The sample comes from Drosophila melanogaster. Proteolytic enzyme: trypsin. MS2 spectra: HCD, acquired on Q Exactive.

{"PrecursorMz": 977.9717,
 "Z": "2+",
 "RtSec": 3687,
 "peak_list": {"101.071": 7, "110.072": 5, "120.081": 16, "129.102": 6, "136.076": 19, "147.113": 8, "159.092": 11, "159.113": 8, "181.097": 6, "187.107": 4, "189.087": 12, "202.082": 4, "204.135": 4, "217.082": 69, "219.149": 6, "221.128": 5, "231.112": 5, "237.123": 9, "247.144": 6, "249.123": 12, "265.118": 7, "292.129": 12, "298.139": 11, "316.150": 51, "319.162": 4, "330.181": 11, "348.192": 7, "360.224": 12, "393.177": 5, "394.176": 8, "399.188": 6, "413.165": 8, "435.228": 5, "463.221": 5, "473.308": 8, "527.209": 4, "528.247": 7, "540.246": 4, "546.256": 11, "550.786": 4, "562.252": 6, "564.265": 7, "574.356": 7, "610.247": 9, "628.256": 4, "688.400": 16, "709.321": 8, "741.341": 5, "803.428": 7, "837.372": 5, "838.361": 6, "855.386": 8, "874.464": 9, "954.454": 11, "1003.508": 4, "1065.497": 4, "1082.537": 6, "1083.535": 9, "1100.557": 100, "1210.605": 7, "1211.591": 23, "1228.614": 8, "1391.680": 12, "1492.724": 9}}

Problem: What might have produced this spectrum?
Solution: SEVFTYQPEADNTLNVK
Reliability: 99%

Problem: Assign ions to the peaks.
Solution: immonium Q (101.071), immonium F (120.081), y_1-18 (129.102), immonium Y (136.076), y_1 (147.113), a_2 (189.087), b_2 (217.082), internal VF-28 (219.149), internal FT-28 (221.128), internal FT-18 (231.112), internal TY-28 (237.123), internal VF (247.144), internal FT (249.123), internal TY (265.118), internal YQ (292.129), b_3-18 (298.139), b_3 (316.150), internal VFT-18 (330.181), internal VFT (348.192), y_3 (360.224), internal TYQ (393.177), internal PEAD (413.165), b_4 (463.221), y_4 (473.308), internal PEADN (527.209), internal FTYQ (540.246), b_5-18 (546.256), y_10(2+) (550.786), b_5 (564.265), y_5 (574.356), internal PEADNT (628.256), y_6 (688.400), b_6-18 (709.321), y_7 (803.428), b_7-18 (837.372), b_7-17 (838.361), b_7 (855.386), y_8 (874.464), y_9 (1003.508), y_10-18 (1082.537), y_10-17 (1083.535), y_10 (1100.557), y_11-18 (1210.605), y_11-17 (1211.591), y_11 (1228.614), y_12 (1391.680), y_13 (1492.724)

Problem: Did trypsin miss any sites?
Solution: Missed sites: 0.